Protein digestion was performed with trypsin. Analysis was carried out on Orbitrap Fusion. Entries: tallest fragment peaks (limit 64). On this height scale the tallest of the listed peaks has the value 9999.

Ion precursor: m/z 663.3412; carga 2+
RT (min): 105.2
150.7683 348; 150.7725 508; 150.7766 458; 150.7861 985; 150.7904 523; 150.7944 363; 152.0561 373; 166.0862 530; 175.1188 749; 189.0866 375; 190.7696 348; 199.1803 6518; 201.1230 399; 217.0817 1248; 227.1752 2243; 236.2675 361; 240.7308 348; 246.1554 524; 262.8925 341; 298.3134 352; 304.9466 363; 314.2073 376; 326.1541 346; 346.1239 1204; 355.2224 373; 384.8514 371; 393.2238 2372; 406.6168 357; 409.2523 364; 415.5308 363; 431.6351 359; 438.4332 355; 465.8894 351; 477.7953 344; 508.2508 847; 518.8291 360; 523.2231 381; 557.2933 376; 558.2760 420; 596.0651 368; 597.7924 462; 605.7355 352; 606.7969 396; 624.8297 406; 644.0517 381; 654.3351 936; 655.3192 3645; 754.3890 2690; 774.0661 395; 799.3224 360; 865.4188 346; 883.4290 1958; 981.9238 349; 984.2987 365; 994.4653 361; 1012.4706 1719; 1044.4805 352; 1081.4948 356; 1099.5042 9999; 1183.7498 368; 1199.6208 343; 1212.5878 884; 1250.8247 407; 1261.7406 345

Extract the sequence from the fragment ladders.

The precursor at m/z 663.3412 with charge 2+ has a neutral mass of 1324.668 Da.

y ions, from the C-terminus, starting at water plus a proton (19.018):
y1 175.1188: +156.1010 = R
y2 246.1554: +71.0366 = A
y3 393.2238: +147.0684 = F
y4 508.2508: +115.0270 = D
y5 655.3192: +147.0684 = F
y6 754.3890: +99.0698 = V
y7 883.4290: +129.0400 = E
y8 1012.4706: +129.0416 = E
y9 1099.5042: +87.0336 = S
y10 1212.5878: +113.0836 = L/I
Last y -> MH+ (whole peptide): 113.09 = L/I

b series read N-terminus first; origin at a proton (1.007):
b2 227.1752: +226.1679 = tentatively L/I + L/I
b3 314.2073: +87.0321 = S

The peptide comes out as LLSEEVFDFAR, calculated mass 1324.666 Da. Caveat: nothing in these steps tells L from I.

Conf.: 99%
Fragment annotation: 175.1188 y1, 189.0866 internal SE-28, 199.1803 a2, 201.1230 internal LS, 217.0817 internal SE, 227.1752 b2, 246.1554 y2, 314.2073 b3, 346.1239 internal SEE, 393.2238 y3, 508.2508 y4, 597.7924 y10-18^2, 606.7969 y10^2, 654.3351 precursor-18^2, 655.3192 y5, 754.3890 y6, 865.4188 y7-18, 883.4290 y7, 994.4653 y8-18, 1012.4706 y8, 1081.4948 y9-18, 1099.5042 y9, 1212.5878 y10